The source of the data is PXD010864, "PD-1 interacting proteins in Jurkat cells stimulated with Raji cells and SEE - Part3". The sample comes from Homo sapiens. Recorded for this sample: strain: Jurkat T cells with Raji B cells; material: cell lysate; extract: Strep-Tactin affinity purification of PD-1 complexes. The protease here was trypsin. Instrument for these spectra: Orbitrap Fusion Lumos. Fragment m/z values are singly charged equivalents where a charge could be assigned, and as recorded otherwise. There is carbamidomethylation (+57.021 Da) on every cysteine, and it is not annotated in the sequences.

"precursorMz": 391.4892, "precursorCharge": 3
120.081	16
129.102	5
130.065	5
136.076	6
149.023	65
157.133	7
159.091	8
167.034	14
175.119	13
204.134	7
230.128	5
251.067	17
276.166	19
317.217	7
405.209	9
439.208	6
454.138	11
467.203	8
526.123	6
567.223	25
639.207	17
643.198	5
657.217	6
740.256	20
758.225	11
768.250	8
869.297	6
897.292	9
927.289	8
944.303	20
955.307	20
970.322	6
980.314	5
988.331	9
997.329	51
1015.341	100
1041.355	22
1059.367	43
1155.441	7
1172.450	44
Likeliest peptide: IAWDDEETR, carrying a calcium ion in place of two protons (+37.947 Da) at an undetermined site, good, 90%
Source protein: Propionyl-CoA carboxylase alpha chain, mitochondrial (PCCA, P05165) | Protein positions: 231-239 | Measured neutral mass: 1171.446 Da
What each peak is: y(1) = 175.12; y(2) = 276.17; y(3) = 405.21; y(7) = 988.33; y(8) = 1059.37; b(5) = 639.21; b(6) = 768.25; b(7) = 897.29; y(7)-H2O = 970.32; y(8)-H2O = 1041.36; a(2) = 157.13; a(6) = 740.26; a(7) = 869.30; precursor = 1172.45; int AWDD(ca) = 526.12; Imm-W = 159.09